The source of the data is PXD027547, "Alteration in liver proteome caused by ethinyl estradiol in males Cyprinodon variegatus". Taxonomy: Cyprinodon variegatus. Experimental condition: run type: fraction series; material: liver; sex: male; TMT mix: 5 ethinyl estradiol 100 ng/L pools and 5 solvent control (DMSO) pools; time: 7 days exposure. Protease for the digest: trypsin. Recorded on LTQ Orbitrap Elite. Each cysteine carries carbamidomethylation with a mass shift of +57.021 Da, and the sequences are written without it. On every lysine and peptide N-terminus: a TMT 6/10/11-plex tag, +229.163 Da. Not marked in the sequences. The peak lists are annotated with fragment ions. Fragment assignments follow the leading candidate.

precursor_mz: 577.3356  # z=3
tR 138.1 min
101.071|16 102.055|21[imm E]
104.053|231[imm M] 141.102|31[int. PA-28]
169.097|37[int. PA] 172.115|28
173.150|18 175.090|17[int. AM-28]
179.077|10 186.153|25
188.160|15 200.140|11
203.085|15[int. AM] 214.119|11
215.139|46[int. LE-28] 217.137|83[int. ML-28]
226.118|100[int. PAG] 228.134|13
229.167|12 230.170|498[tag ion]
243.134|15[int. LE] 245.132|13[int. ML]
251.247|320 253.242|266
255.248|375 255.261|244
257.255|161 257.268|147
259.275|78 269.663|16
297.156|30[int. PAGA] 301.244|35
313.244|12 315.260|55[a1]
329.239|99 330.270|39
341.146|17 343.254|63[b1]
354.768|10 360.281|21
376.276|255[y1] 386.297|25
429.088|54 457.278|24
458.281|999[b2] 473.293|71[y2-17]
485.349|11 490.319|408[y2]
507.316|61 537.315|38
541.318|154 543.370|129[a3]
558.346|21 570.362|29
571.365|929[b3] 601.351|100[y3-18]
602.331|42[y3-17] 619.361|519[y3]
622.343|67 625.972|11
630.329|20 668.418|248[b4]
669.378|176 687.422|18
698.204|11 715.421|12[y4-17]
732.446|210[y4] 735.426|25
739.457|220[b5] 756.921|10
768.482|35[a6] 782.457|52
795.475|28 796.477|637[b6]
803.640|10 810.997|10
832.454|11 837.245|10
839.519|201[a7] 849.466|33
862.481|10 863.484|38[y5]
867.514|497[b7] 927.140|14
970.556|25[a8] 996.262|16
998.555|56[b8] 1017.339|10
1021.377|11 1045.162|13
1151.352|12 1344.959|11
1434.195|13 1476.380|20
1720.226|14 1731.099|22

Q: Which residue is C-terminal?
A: K (lysine).

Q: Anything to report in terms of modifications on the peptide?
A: None to report.

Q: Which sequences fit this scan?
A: IDIPAGAMLENK
Match probability: 99%